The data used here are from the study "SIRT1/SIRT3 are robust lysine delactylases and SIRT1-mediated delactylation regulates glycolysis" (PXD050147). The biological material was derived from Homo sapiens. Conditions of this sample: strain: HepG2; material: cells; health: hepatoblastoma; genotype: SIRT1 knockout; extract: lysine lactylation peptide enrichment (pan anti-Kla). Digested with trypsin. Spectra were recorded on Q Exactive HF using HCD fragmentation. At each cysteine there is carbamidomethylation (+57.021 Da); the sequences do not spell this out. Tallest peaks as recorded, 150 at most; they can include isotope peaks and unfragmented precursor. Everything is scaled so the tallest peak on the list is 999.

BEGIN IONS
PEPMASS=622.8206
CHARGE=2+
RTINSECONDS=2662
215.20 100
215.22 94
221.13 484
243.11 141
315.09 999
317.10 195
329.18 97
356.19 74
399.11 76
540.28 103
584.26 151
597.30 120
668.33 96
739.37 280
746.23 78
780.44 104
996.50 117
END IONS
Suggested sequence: TFGK[Lactyl]AAGPSLSH
Confidence in the match: 90%
Close rivals: nothing close
Modified residues: lactylation on K4; Calculated mass: 1243.6197 Da; Explained intensity: 46%; Bonds covered: 7 of 11; Protein match: Replication protein A 70 kDa DNA-binding subunit (RPA1, P27694); Organism: Homo sapiens; Precursor neutral mass: 1243.627 Da; Order not shown by the fragments: T1-F2, G3-K4, P8-S9, S11-H12
Peak identities:
a2 221.13
y8 739.37
y2 243.11
y6 597.30
y10 996.50
y5 540.28
internal GK[Lactyl]A 329.18
y7 668.33
y3 356.19